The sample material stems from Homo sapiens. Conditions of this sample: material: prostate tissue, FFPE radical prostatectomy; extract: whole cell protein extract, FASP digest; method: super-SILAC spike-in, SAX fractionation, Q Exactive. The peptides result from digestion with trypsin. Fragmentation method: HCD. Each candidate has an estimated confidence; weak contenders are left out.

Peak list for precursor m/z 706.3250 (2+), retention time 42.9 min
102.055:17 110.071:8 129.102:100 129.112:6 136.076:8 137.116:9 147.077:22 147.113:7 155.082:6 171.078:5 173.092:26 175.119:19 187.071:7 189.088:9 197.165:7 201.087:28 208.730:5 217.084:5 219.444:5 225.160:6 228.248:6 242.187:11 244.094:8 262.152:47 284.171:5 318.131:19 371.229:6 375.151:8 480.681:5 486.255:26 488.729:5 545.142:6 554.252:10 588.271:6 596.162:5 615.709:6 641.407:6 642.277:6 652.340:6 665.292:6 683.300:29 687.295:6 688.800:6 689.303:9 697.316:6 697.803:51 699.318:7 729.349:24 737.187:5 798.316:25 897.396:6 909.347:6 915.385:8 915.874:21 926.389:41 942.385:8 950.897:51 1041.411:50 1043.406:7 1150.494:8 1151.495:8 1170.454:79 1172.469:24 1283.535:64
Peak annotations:
imm. E: 102.055
imm. Y: 136.076
y1: 175.119
int ES-CO: 189.088
int ES: 217.084
b2-NH3: 225.160
b2: 242.187
int DQ: 244.094
y2: 262.152
b3: 371.229
b4: 486.255
y4: 554.252
y10++: 642.277
y5-H2O: 665.292
y5: 683.300
parent-H2O++: 697.316
parent-NH3++: 697.803
b6: 729.349
y6: 798.316
y7-NH3: 909.347
y7: 926.389
y8: 1041.411
b9: 1150.494
b9 isotope: 1151.495
y9: 1170.454
y10: 1283.535
Ranking:
1. KLEDQN(+0.98)EYESR | 99%
Modifications: deamidation on N6
Mass error: +6.5 ppm
Share of listed intensity explained: 54%
Bond coverage: 9 of 10
Protein's organism: Homo sapiens
Precursor neutral mass: 1410.635 Da
Residues the ladder does not order: Y8-E9